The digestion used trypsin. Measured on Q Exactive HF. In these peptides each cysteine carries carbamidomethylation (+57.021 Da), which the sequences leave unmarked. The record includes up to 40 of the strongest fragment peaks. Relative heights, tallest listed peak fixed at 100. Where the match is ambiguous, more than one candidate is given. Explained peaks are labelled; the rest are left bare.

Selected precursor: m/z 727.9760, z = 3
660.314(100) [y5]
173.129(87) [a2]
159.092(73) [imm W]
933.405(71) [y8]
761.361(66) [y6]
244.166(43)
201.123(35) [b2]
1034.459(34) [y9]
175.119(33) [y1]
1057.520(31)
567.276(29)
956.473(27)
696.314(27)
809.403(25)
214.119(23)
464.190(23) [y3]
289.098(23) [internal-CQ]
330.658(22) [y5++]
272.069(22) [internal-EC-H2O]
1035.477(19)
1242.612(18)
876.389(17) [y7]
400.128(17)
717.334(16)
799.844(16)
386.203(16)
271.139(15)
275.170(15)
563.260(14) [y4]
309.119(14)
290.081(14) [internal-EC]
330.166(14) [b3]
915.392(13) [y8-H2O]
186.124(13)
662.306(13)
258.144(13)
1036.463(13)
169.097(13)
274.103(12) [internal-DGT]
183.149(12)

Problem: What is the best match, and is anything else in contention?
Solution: SIECQADGTWTGDTPVCER
Confidence: secure
Also possible: none
Likely co-fragmented peptide: VNGQTFLEYEQK (2+), giving 214.119 = b2 | 271.139 = b3 | 275.170 = y2 | 567.276 = y4 | 809.403 = y6 | 956.473 = y7 | 1057.520 = y8